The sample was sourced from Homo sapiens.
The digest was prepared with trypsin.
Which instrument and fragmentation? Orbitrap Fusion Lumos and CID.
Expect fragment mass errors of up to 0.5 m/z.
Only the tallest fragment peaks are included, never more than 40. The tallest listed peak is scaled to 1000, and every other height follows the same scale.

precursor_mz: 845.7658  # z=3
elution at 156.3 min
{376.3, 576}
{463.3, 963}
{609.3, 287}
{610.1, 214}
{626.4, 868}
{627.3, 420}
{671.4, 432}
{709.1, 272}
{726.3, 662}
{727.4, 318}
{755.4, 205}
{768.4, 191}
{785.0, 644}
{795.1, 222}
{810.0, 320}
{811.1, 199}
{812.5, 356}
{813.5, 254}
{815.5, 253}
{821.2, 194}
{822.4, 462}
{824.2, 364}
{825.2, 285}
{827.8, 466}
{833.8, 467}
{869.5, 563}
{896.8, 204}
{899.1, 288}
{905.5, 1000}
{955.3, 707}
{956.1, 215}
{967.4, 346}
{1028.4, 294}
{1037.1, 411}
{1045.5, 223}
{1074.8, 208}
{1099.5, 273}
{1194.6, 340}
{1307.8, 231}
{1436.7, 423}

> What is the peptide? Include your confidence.
SYYNVVLQNILETENEYSK[TMT6plex]
ID confidence: 0.99

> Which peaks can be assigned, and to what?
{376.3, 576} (y1)
{463.3, 963} (y2)
{609.3, 287} (b5-H2O or y3-NH3)
{610.1, 214} (?)
{626.4, 868} (y3)
{627.3, 420} (?)
{671.4, 432} (y9++)
{709.1, 272} (?)
{726.3, 662} (b6)
{727.4, 318} (b6 M+1)
{755.4, 205} (y4)
{768.4, 191} (?)
{785.0, 644} (y11++)
{795.1, 222} (?)
{810.0, 320} (?)
{811.1, 199} (?)
{812.5, 356} (?)
{813.5, 254} (?)
{815.5, 253} (?)
{821.2, 194} (?)
{822.4, 462} (b7-NH3)
{824.2, 364} (?)
{825.2, 285} (?)
{827.8, 466} (?)
{833.8, 467} (b14++)
{869.5, 563} (y5)
{896.8, 204} (?)
{899.1, 288} (?)
{905.5, 1000} (y13++)
{955.3, 707} (y14++ or b16++)
{956.1, 215} (?)
{967.4, 346} (b8)
{1028.4, 294} (?)
{1037.1, 411} (b17++)
{1045.5, 223} (?)
{1074.8, 208} (?)
{1099.5, 273} (y7)
{1194.6, 340} (b10)
{1307.8, 231} (b11)
{1436.7, 423} (b12)

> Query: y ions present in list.
y1, y2, y3, y4, y5, y7, y9, y11 and y13.

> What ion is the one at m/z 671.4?
The ion observed at m/z 671.4 is y9++. It represents the last 9 residues (LETENEYSK), charge 2+.

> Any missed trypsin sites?
No.

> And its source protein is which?
Rho guanine nucleotide exchange factor 7 (ARHGEF7, Q14155), residues 270 to 288.